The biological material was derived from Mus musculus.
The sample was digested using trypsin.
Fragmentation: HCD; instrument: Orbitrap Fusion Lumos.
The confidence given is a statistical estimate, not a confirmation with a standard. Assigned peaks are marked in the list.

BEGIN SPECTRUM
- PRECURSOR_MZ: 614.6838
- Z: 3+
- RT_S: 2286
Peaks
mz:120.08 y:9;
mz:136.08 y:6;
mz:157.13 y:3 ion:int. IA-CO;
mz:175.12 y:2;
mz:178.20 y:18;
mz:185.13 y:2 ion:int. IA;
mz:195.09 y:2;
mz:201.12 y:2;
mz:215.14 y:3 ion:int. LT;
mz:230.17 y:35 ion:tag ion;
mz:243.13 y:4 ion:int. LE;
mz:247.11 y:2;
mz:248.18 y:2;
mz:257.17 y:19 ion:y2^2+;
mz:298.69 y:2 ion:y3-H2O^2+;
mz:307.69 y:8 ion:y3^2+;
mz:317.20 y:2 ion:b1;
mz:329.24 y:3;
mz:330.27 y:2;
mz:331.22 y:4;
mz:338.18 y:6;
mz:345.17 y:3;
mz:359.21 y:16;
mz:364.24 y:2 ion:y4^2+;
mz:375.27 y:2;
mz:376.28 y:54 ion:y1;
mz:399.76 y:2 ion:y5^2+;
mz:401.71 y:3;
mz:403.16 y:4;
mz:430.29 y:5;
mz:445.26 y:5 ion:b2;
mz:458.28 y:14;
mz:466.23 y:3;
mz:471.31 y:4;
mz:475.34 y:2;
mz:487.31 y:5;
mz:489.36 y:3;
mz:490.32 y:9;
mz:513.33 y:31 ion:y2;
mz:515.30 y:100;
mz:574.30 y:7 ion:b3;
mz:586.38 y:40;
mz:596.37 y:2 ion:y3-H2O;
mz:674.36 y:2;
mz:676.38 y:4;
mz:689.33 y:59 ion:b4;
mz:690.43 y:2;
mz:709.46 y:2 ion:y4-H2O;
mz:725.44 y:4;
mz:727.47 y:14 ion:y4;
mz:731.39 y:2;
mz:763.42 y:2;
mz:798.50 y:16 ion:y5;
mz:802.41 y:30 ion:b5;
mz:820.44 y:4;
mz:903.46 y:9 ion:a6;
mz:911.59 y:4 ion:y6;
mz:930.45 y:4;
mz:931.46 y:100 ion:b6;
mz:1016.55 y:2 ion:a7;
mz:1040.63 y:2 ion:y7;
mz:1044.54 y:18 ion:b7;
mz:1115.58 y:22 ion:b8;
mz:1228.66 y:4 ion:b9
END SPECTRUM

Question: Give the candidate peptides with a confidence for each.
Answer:
1. (+229.16)-SQEDLEIALTHK(+229.16) (prob. 99%)

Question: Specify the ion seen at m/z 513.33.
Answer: Assignment for m/z 513.33: y2, i.e. the last 2 residues (HK), charge 1+.

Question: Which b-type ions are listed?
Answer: b1, b2, b3, b4, b5, b6, b7, b8 and b9.

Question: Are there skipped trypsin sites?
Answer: Count: 0.